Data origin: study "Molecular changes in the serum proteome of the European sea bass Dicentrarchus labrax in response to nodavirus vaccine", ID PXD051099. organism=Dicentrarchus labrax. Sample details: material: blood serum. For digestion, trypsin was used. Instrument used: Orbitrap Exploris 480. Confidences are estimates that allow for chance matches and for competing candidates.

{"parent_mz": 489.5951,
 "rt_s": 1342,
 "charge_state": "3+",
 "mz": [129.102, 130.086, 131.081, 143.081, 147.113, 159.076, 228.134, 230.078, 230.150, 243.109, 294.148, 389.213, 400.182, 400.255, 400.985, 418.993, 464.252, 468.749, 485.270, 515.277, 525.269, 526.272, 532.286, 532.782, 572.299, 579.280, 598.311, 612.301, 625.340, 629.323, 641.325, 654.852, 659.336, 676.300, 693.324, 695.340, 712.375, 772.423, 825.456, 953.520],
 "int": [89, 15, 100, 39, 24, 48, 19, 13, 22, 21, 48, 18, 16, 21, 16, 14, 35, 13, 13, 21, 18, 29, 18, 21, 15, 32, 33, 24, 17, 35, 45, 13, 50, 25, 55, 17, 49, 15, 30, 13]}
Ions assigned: y1 +K at 147.113; y3 +NQ at 389.213; y4 +H at 526.272; y5 +V at 625.340; y6 +S at 712.375; y7 +I at 825.456; y8 +Q at 953.520; y10^2 +NQ at 598.311; y11^2 +L at 654.852; b2 +SA at 159.076; y1-18 at 129.102; y1-17 at 130.086; y6-17 at 695.340; y8-17^2 at 468.749; y9-18^2 at 532.286; y9-17^2 at 532.782; a2 at 131.081
Potential peptides:
#1 SALNQQISVHNQK	99%
Modifications: none | Monoisotopic mass: 1465.7637 Da | Precursor error: -0.2 ppm | Bonds covered: 9 of 12 | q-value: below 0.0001 | Measured neutral mass: 1465.763 Da | Order taken from the database: S1-A2, N4-Q5, N11-Q12